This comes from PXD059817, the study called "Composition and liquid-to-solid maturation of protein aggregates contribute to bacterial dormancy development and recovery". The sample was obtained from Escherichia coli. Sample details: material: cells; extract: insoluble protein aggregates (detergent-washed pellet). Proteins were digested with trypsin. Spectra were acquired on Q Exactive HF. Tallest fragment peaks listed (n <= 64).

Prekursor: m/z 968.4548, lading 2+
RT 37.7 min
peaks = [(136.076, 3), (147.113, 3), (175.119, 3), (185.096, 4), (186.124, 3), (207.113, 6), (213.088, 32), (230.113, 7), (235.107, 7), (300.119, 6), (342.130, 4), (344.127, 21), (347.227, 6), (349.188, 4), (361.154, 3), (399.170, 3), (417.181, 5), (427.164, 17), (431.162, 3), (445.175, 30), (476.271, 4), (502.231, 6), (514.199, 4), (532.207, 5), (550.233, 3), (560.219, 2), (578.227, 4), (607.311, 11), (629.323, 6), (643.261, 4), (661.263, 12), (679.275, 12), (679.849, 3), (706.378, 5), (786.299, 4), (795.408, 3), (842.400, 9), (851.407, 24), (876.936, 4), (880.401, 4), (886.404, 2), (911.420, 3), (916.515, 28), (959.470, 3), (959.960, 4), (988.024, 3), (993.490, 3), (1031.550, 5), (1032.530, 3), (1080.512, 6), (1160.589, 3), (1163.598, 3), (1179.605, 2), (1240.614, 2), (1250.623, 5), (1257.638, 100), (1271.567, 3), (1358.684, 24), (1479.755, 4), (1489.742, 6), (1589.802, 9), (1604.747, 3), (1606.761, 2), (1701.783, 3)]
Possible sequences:
#1 FSPDMTPEDPIVMESIK: 99%
Elemental formula: C85H134N18O29S2
Precursor mass error: -2.8 ppm
Share of listed intensity explained: 72%
Backbone bonds with an ion: 12 of 16
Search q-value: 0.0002
Protein's organism: Escherichia coli
Measured neutral mass: 1934.895 Da
Peak identities: [(147.113, "y1"), (347.227, "y3"), (476.271, "y4"), (607.311, "y5"), (706.378, "y6"), (916.515, "y8"), (1031.550, "y9"), (1160.589, "y10"), (1257.638, "y11"), (629.323, "y11^2+"), (1358.684, "y12"), (679.849, "y12^2+"), (1604.747, "y14"), (851.407, "y15^2+"), (235.107, "b2"), (578.227, "b5"), (679.275, "b6"), (1240.614, "y11-17"), (842.400, "y15-18^2+"), (886.404, "y16-17^2+"), (560.219, "b5-18"), (661.263, "b6-18"), (207.113, "a2"), (550.233, "a5"), (213.088, "internal PD"), (300.119, "internal SPD"), (342.130, "internal PED"), (344.127, "internal PDM"), (431.162, "internal SPDM"), (445.175, "internal PDMT")]